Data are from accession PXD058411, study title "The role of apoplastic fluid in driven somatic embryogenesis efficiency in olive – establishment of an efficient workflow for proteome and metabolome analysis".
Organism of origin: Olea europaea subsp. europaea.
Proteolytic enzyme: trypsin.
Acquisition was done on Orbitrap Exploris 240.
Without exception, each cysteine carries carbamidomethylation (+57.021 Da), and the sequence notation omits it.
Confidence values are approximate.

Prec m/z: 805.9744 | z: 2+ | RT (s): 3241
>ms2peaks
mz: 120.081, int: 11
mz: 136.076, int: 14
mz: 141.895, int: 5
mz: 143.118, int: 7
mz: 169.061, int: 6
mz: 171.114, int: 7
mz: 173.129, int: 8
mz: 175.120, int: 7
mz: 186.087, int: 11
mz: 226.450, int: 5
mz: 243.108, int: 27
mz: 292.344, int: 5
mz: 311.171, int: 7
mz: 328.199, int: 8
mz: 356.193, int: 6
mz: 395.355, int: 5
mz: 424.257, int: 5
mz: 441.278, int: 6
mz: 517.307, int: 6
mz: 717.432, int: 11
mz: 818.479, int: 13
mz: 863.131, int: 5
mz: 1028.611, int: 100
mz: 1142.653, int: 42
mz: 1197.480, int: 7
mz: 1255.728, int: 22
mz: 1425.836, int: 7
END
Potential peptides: {"GQGLLNPLTSLTQLR": "probable, 90%"}
PTMs: none
Chemical formula: C70H123N21O22
Monoisotopic mass: 1609.9152 Da
Mass error: +11.8 ppm
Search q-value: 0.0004
Marked peaks: GL-CO internal at 143.118 | b2-NH3 at 169.061 | GL internal at 171.114 | y1 at 175.120 | b2 at 186.087 | b3 at 243.108 | a4 at 328.199 | b4 at 356.193 | y4 at 517.307 | y6 at 717.432 | y7 at 818.479 | y9 at 1028.611 | y10 at 1142.653 | y11 at 1255.728 | y13 at 1425.836